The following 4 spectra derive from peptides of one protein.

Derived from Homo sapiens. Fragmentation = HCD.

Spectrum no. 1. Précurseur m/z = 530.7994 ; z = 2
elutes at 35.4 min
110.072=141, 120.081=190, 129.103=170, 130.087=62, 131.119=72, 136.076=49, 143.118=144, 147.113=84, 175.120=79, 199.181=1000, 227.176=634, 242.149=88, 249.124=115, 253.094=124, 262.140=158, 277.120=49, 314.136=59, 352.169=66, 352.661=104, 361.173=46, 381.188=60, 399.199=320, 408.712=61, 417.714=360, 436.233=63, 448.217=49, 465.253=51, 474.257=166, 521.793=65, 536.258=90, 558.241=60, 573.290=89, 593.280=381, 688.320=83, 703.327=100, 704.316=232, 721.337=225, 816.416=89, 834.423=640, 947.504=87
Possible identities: {"LLLQGHHDK": "almost certain"}
What each peak is: 147.11 [y1]; 262.14 [y2]; 399.20 [y3]; 536.26 [y4]; 593.28 [y5]; 721.34 [y6]; 361.17 [y6 2+]; 834.42 [y7]; 417.71 [y7 2+]; 947.50 [y8]; 474.26 [y8 2+]; 227.18 [b2]; 129.10 [y1-H2O]; 130.09 [y1-NH3]; 381.19 [y3-H2O]; 703.33 [y6-H2O]; 704.32 [y6-NH3]; 352.17 [y6-H2O 2+]; 352.66 [y6-NH3 2+]; 816.42 [y7-H2O]; 408.71 [y7-H2O 2+]; 465.25 [y8-H2O 2+]; 199.18 [a2]; 521.79 [p-H2O 2+]; 242.15 [int. LQ]; 253.09 [int. HD]; 436.23 [int. LQGH]; 110.07 [imm H]

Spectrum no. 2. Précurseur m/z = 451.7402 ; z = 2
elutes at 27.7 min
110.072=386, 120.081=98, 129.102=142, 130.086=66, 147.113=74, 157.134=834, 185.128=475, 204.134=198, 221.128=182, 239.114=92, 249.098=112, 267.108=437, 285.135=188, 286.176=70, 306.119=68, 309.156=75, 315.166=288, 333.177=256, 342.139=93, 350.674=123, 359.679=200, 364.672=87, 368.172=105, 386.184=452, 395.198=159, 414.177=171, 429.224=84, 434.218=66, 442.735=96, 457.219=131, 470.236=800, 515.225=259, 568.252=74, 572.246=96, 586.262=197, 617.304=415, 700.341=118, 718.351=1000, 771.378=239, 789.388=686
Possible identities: {"LATFHEGK": "almost certain"}
What each peak is: 147.11 [y1]; 204.13 [y2]; 333.18 [y3]; 470.24 [y4]; 617.30 [y5]; 309.16 [y5 2+]; 718.35 [y6]; 359.68 [y6 2+]; 789.39 [y7]; 395.20 [y7 2+]; 185.13 [b2]; 286.18 [b3]; 129.10 [y1-H2O]; 130.09 [y1-NH3]; 315.17 [y3-H2O]; 700.34 [y6-H2O]; 350.67 [y6-H2O 2+]; 771.38 [y7-H2O]; 157.13 [a2]; 442.74 [p-H2O 2+]; 239.11 [int. HE-CO]; 249.10 [int. HE-H2O]; 267.11 [int. HE]; 285.14 [int. FH]; 368.17 [int. TFH-H2O]; 386.18 [int. TFH]; 414.18 [int. FHE]; 457.22 [int. ATFH]; 515.23 [int. TFHE]; 110.07 [imm H]; 120.08 [imm F]

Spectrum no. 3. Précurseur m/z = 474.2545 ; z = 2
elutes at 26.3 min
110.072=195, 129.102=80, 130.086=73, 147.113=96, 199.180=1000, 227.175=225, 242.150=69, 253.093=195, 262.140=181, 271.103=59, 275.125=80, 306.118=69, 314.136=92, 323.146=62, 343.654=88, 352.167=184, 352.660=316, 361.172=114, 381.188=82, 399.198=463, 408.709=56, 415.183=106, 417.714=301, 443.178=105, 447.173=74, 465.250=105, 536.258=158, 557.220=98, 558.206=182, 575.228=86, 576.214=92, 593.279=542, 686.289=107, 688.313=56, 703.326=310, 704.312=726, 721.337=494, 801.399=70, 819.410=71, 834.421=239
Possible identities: {"LLQGHHDK": "highly likely"}
What each peak is: 147.11 [y1]; 262.14 [y2]; 399.20 [y3]; 536.26 [y4]; 593.28 [y5]; 721.34 [y6]; 361.17 [y6 2+]; 834.42 [y7]; 417.71 [y7 2+]; 227.18 [b2]; 801.40 [b7]; 129.10 [y1-H2O]; 130.09 [y1-NH3]; 381.19 [y3-H2O]; 703.33 [y6-H2O]; 704.31 [y6-NH3]; 352.17 [y6-H2O 2+]; 352.66 [y6-NH3 2+]; 408.71 [y7-H2O 2+]; 199.18 [a2]; 465.25 [p-H2O 2+]; 242.15 [int. LQ]; 253.09 [int. HD]; 275.13 [int. HH]; 323.15 [int. QGH]; 447.17 [int. GHHD]; 110.07 [imm H]

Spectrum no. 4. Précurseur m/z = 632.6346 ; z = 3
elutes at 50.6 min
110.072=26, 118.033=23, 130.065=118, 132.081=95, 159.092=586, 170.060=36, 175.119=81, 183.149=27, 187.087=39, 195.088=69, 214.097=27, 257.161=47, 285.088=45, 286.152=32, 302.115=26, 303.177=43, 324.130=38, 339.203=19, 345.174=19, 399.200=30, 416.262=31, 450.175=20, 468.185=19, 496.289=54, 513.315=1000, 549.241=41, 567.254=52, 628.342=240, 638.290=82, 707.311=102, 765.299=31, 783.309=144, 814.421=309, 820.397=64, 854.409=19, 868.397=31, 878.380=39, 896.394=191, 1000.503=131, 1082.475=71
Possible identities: {"[+42.0106]-HEGSVAC[+57.0215]LWWDPIQR": "almost certain"}
What each peak is: 175.12 [y1]; 303.18 [y2]; 416.26 [y3]; 513.32 [y4]; 257.16 [y4 2+]; 628.34 [y5]; 814.42 [y6]; 1000.50 [y7]; 783.31 [b7]; 896.39 [b8]; 1082.48 [b9]; 286.15 [y2-NH3]; 496.29 [y4-NH3]; 399.20 [y6-NH3 2+]; 765.30 [b7-H2O]; 878.38 [b8-H2O]; 868.40 [a8]; 302.12 [int. WD]; 339.20 [int. PIQ]; 110.07 [imm H]; 159.09 [imm W]

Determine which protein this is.
WD repeat and FYVE domain-containing protein 1 (WDFY1, Q8IWB7).

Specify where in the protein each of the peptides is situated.
HEGSVACLWWDPIQR (198-212), LLLQGHHDK (236-244), LLQGHHDK (237-244), LATFHEGK (359-366).

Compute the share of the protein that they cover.
8% of the sequence (32 out of 410 residues).